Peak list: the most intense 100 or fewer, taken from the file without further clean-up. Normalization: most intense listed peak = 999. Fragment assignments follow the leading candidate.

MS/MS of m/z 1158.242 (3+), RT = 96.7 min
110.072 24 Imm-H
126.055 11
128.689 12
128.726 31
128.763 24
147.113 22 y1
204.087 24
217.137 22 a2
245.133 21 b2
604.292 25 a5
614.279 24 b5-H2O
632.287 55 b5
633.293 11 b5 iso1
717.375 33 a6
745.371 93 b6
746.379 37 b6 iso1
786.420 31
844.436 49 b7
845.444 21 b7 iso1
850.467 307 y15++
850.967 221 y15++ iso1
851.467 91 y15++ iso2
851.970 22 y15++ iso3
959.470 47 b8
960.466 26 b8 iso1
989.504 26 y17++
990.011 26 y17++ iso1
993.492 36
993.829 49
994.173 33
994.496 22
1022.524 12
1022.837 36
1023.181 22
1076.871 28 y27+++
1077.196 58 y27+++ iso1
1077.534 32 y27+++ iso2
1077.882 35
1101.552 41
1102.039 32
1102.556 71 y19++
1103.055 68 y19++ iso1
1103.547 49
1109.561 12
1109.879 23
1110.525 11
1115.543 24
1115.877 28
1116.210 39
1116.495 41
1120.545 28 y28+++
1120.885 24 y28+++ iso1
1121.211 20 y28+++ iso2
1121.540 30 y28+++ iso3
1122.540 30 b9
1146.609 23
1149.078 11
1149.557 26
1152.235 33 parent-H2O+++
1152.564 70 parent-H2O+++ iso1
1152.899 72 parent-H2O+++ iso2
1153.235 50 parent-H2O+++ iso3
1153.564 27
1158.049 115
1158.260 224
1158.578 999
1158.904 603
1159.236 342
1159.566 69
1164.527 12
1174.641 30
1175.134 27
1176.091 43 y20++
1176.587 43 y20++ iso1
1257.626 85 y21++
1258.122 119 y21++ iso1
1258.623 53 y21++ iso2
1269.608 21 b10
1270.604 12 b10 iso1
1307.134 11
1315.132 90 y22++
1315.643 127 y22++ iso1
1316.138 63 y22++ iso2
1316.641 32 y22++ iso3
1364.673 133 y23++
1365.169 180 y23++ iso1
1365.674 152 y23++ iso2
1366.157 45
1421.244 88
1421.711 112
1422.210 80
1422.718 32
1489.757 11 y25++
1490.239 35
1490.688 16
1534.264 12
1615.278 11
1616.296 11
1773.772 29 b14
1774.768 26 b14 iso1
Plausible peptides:
  IMYSHLVDYFPEYDGPQRDAQAAREFILK (prob. 90%)
Modifications: none
Formula: C159H234N40O46S
Explained intensity: 46%
From protein: Guanine nucleotide-binding protein G(q) subunit alpha (Gnaq, P21279)
Protein positions: 283-311
Observed mass: 3471.704 Da
Residues the ladder does not order: Y3-S4, P11-E12, Y13-D14, G15-L28

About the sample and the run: In terms of species, the sample is from Mus musculus. Sample details: strain: C57BL/10J; extract: SDS lysate, MED FASP LysC and trypsin digest. The peptides result from digestion with trypsin. Note that the data were acquired on Q Exactive HF with HCD fragmentation.